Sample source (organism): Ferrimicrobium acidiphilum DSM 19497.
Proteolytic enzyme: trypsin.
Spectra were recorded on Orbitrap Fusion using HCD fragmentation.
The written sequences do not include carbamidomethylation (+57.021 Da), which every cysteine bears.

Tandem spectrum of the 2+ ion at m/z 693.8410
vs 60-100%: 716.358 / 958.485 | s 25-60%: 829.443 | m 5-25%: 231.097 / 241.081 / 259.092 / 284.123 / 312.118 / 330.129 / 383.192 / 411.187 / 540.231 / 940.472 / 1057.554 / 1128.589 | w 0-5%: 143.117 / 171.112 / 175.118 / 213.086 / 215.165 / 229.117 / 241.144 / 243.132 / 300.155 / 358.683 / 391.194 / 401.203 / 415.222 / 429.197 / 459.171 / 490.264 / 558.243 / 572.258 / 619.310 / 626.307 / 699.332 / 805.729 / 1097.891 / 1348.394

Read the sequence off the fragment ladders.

The neutral mass is 1385.667 Da for the 2+ precursor at m/z 693.8410.

y ions: C-terminus first, starting mass water plus a proton (19.018):
y1 175.118: +156.100 = R
y3 391.194: +216.076 = a gap consistent with D + T, or E + S
y4 490.264: +99.070 = V
y5 619.310: +129.046 = E
y6 716.358: +97.048 = P
y7 829.443: +113.085 = L/I
y8 958.485: +129.042 = E
y9 1057.554: +99.069 = V
y10 1128.589: +71.035 = A
From the final y ion to the full peptide (MH+): 258.09 = possibly E + E

Reading from the N-terminal end, the b series starts at a proton (1.007):
b2 259.092: +258.085 = possibly E + E
b3 330.129: +71.037 = A
b4 429.197: +99.068 = V
b5 558.243: +129.046 = E

Result: <258.085>AVELPEV<216.076>R, incomplete where a mass is shown. L is written for L/I.

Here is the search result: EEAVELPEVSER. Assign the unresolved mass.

258.085 = EE (calculated 258.085)
216.076 = SE (calculated 216.075)
Peptide mass: 1385.667 Da (calculated).

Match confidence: firm
Peak identities: 143.12: AV-CO internal; 171.11: AV internal; 175.12: y1; 229.12: VE internal; 231.10: a2; 241.08: b2-H2O; 243.13: EL internal; 259.09: b2; 300.16: EAV internal; 312.12: b3-H2O; 330.13: b3; 358.68: y6 2+; 391.19: y3; 401.20: a4; 411.19: b4-H2O; 415.22: y7 2+; 429.20: b4; 490.26: y4; 540.23: b5-H2O; 558.24: b5; 619.31: y5; 699.33: y6-NH3; 716.36: y6; 829.44: y7; 940.47: y8-H2O; 958.49: y8; 1057.55: y9; 1128.59: y10